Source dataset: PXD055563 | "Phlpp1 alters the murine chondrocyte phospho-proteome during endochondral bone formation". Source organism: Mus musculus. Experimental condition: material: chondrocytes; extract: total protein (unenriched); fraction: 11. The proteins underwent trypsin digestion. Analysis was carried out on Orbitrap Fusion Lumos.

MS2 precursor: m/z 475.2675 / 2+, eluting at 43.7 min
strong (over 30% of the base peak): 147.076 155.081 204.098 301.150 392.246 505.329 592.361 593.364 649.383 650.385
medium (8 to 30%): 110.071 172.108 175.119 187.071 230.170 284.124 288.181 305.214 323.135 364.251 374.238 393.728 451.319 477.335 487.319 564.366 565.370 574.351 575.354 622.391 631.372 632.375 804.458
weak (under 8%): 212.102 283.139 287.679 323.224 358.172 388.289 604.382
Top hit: (+304.21)-SLSGPGQ
Conf.: 99%
Formula: C34[13C]7H69N9[15N]2O14 | Matched intensity: 60% | Species: Mus musculus
Annotated peaks: y_1 (147.08), int(GP) (155.08), y_2-NH3 (187.07), y_2 (204.10), int(GPG) (212.10), y_3-H2O (283.14), y_3-NH3 (284.12), y_3 (301.15), whole tag (305.21), y_4 (358.17), a_1 (364.25), b_1 (392.25), a_2 (477.34), b_2-H2O (487.32), b_2 (505.33), a_3 (564.37), b_3-H2O (574.35), b_3 (592.36), b_4-H2O (631.37), b_4 (649.38)